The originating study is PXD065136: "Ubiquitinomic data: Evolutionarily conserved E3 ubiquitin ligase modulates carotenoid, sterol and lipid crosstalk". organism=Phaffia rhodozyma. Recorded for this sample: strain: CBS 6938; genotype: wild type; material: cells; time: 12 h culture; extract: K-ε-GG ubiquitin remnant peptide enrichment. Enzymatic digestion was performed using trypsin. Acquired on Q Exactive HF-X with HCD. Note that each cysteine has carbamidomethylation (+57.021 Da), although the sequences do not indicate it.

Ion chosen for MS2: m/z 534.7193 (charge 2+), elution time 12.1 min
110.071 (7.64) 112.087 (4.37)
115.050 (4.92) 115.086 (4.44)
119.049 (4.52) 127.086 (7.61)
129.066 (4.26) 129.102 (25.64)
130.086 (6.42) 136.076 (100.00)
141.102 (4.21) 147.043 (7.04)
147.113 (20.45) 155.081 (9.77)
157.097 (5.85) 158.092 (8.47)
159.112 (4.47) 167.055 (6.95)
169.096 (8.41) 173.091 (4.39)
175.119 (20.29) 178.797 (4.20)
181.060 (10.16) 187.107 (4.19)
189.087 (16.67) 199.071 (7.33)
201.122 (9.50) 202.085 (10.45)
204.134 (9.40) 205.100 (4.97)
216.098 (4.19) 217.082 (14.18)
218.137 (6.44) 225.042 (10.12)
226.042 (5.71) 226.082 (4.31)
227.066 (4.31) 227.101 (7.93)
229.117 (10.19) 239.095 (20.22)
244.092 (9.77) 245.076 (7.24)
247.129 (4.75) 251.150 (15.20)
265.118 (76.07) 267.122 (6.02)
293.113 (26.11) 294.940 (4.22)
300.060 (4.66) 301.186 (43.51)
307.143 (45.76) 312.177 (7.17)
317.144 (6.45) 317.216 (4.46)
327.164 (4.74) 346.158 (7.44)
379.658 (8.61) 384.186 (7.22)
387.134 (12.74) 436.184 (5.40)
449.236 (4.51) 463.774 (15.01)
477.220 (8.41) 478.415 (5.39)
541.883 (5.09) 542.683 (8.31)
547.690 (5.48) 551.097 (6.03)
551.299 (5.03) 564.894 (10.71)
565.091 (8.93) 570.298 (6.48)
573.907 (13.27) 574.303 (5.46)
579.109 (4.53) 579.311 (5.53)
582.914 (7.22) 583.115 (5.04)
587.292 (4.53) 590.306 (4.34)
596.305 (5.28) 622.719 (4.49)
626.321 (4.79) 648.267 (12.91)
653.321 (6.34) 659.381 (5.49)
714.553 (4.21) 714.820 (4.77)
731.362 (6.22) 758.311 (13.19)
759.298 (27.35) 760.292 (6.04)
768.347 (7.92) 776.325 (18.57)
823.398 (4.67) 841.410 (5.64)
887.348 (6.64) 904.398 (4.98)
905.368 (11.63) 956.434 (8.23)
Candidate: YEQDPECK (near certain)
Formula: C44H65N11O18S | Matched intensity: 40% | Order not fixed by the main ion series: none
Annotation:
- y1-H2O, 129.102
- y1-NH3, 130.086
- imm Y, 136.076
- y1, 147.113
- a2, 265.118
- y4++, 267.122
- b2, 293.113
- y2, 307.143
- y6-H2O++, 379.658
- internal-PEC, 387.134
- y3, 436.184
- y5, 648.267
- y6-H2O, 758.311
- y6-NH3, 759.298
- y6, 776.325
- y7-H2O, 887.348
- y7, 905.368